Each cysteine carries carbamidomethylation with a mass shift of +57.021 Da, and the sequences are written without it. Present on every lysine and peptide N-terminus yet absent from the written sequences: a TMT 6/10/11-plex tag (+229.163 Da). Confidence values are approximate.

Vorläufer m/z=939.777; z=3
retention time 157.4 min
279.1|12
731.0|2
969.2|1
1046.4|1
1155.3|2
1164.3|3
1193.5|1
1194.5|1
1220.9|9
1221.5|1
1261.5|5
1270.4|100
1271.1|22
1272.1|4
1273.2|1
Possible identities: {"VQEAACSAFATLEEEACTELVPY": "60%"}
Observed mass: 2816.309 Da
What each peak is:
m/z 279.1: y2
m/z 731.0: b12-H2O 2+
m/z 1046.4: b8
m/z 1164.3: b19 2+
m/z 1193.5: b9
m/z 1194.5: b9 isotope
m/z 1220.9: b20 2+
m/z 1270.4: b21 2+

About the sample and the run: Material from Homo sapiens was analysed. Conditions of this sample: fraction: 18. The proteins were cleaved with trypsin. Instrument used: Orbitrap Fusion Lumos. Fragmentation used: CID. Fragment m/z values are accurate only to about 0.5.